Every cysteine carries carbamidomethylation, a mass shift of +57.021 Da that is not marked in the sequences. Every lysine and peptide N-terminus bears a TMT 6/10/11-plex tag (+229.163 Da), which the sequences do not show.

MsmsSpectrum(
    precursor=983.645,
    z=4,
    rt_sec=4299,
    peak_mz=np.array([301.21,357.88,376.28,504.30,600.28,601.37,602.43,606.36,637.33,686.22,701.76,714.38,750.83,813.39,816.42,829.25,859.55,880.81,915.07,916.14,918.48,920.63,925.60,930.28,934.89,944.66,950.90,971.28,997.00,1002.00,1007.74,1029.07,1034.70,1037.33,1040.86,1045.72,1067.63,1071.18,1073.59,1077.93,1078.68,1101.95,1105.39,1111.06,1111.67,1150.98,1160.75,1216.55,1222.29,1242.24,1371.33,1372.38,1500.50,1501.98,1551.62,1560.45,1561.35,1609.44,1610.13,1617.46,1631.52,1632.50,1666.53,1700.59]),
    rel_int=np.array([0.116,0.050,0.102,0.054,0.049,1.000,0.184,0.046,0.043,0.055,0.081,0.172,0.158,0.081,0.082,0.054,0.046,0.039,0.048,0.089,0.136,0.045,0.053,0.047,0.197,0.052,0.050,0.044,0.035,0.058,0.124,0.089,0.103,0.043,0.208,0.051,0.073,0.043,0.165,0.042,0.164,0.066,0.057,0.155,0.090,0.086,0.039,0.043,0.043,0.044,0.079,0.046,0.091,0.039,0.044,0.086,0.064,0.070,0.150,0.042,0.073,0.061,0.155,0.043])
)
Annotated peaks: y1 at 376.28, y2 at 504.30, y3 at 601.37, y3^2+ at 301.21, y4 at 714.38, y4^2+ at 357.88, y18^2+ at 1150.98, y19^2+ at 1216.55, b9 at 1371.33, b10 at 1500.50, b10^2+ at 750.83, b11 at 1631.52, b11^2+ at 816.42, b16^2+ at 1111.06, b25^2+ at 1609.44, b26^2+ at 1666.53, b10-98^2+ at 701.76, b12-18 at 1700.59, b15-18^2+ at 1037.33, b5-18 or y5 at 813.39, b24^2+ or b25-98^2+ at 1560.45, y3 M+1 at 602.43, b11 M+1 at 1632.50
Candidate: EVEEDS[Phospho]EDEEMSEDEEDDS[Phospho]SGEEVVIPQK, probability 35%; or EVEEDS[Phospho]EDEEMSEDEEDDSS[Phospho]GEEVVIPQK, probability 35%; or EVEEDS[Phospho]EDEEMS[Phospho]EDEEDDSSGEEVVIPQK, probability 15%
The fragments leave the site open.
Organism: Homo sapiens

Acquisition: The sample analysed here came from Homo sapiens. The study examines how short (3 h) amino acid withdrawal remodels the phosphoproteome of cytosolic and nuclear fractions of HEK293T cells. Fractionated samples from fed and starved cells were combined by TMT labelling, enriched for phosphopeptides and split into high-pH fractions. The sample: strain: HEK293T; material: cells; extract: phosphopeptide enrichment (Fe-NTA); fraction: 2. Cleavage enzyme: trypsin. Precursors were fragmented using CID; instrument: Orbitrap Fusion Lumos. The fragment scans are low resolution (about ±0.5 m/z).